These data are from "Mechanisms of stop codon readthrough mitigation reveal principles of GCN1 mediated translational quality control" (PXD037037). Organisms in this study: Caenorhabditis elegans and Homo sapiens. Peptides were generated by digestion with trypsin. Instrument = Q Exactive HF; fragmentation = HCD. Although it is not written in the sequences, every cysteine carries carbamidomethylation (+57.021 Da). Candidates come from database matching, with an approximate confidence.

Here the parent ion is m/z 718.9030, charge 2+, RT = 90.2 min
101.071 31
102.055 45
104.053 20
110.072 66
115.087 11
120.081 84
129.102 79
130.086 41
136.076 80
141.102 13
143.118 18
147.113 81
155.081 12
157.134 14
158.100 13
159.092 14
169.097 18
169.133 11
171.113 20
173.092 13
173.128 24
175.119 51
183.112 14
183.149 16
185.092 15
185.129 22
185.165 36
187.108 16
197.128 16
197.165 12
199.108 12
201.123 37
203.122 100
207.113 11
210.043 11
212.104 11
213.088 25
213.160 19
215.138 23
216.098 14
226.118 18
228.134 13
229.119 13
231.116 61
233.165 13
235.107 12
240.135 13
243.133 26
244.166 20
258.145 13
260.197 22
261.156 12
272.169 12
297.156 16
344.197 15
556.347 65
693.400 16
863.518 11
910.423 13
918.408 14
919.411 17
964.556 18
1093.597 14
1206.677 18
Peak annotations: y1 +K = 147.113; y2 +L = 260.197; y5 +PAQ = 556.347; y6 +H = 693.400; y8 +GI = 863.518; y9 +T = 964.556; y10 +E = 1093.597; y11 +L = 1206.677; b2 +MV = 231.116; b3 +L = 344.197; y1-H2O = 129.102; y1-NH3 = 130.086; a2 = 203.122; int PAQ = 297.156; Q immonium = 101.071; E immonium = 102.055; M immonium = 104.053; H immonium = 110.072
ID: MVLETGIHPAQLK (0.99)
Modifications: none | Formula: C64H109N17O18S | Monoisotopic mass: 1435.7857 Da | Mass error: +4.0 ppm